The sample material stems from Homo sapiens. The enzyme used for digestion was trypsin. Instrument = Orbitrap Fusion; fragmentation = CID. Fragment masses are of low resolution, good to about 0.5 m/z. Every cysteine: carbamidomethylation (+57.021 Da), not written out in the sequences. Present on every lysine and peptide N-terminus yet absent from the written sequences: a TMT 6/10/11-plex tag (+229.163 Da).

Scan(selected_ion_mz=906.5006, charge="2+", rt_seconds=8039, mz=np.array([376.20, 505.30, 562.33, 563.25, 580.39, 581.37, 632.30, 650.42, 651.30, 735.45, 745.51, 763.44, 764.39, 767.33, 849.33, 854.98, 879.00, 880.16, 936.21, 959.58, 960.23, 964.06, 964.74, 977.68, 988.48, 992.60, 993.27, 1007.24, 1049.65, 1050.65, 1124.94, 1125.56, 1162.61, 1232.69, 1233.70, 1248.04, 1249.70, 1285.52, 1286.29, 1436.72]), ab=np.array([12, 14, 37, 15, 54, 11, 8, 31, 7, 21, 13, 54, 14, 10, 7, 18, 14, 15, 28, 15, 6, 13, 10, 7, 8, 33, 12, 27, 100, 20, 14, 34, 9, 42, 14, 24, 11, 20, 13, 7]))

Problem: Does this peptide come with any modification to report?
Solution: No modification to report.

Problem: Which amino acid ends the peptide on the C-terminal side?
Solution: The residue is lysine (K).

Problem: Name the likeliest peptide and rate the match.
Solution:
1. EGFSIPVSADGFK, very strong, 99%

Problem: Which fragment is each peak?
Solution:
  376.20 y1+
  505.30 y2-H2O+
  562.33 y3-H2O+
  580.39 y3+
  581.37 y3+ M+1
  632.30 b4-H2O+
  650.42 b4+
  651.30 b4+ M+1
  735.45 a5+
  745.51 b5-H2O+
  763.44 b5+
  764.39 b5+ M+1
  959.58 b7+
  1049.65 y8+
  1050.65 y8+ M+1
  1162.61 y9+
  1232.69 b10+
  1233.70 b10+ M+1
  1249.70 y10+
  1436.72 b12+